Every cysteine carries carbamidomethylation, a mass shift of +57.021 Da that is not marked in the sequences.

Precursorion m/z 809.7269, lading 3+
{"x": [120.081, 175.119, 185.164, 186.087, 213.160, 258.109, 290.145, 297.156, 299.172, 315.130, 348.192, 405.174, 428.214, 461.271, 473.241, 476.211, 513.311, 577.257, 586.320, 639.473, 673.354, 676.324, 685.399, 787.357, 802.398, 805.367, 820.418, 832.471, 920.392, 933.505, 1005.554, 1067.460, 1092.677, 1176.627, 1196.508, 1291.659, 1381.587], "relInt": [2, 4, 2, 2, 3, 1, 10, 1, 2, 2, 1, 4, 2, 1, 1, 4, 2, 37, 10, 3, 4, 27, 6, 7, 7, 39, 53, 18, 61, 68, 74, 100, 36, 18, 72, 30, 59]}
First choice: KNTEISFILGQEFDEVTADDR 0.99
Modifications: none
Chemical formula: C105H163N27O39
Precursor error: -0.5 ppm
Bond coverage: 16 of 20
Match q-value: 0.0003
Source protein: Fatty acid-binding protein, adipocyte (FABP4, P15090)
Cleavage: one end was not made by the enzyme
Stretches of unproven order: K1-E4, G10-Q11
Peak identities:
120.081	immonium F
175.119	y(1)
186.087	int. GQ
258.109	int. QE
290.145	y(2)
299.172	int. LGQ
315.130	int. GQE
348.192	int. ISF
405.174	y(3)
428.214	int. LGQE
473.241	b(4)
476.211	y(4)
577.257	y(5)
586.320	b(5)
673.354	b(6)
676.324	y(6)
787.357	y(7)-H2O
805.367	y(7)
820.418	b(7)
920.392	y(8)
933.505	b(8)
1067.460	y(9)
1196.508	y(10)
1381.587	y(12)

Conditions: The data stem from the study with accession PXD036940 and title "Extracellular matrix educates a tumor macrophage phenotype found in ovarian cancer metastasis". Source species: Homo sapiens. Conditions of this sample: clinical group: ovarian cancer metastasis; extract: ECM enrichment, urea solubilization, trypsin digest. Cleaved with trypsin. What were the spectra measured on? Q Exactive.